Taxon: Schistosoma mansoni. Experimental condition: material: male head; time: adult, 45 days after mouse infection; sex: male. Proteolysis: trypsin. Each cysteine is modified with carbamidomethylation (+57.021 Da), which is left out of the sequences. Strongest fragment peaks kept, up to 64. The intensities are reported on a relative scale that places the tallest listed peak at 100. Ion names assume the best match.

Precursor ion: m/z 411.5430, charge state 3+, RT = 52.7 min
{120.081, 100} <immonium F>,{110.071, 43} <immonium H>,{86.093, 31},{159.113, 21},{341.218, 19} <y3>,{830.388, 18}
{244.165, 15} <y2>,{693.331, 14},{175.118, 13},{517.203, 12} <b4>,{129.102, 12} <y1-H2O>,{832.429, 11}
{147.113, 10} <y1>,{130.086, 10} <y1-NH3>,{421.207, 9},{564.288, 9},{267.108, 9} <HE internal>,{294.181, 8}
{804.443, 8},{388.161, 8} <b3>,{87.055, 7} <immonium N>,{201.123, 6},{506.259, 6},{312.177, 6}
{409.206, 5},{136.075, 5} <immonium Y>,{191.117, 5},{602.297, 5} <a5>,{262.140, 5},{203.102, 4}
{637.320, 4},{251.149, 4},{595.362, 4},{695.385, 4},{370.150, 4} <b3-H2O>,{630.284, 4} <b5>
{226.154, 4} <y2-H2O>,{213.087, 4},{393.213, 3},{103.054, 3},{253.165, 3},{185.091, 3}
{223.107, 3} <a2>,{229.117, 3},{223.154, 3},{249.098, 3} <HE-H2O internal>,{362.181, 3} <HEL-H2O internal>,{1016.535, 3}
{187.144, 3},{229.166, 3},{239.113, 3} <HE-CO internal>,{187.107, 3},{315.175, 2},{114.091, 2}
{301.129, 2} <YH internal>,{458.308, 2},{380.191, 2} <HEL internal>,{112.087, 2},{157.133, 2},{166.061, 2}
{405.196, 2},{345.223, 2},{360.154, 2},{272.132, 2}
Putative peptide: SYHELFNPPK picked at isotope +1 (confidence 90%)
PTMs: none; Observed mass: 1231.607 Da (M+1 peak); Stretches of unproven order: S1-H3, F6-N7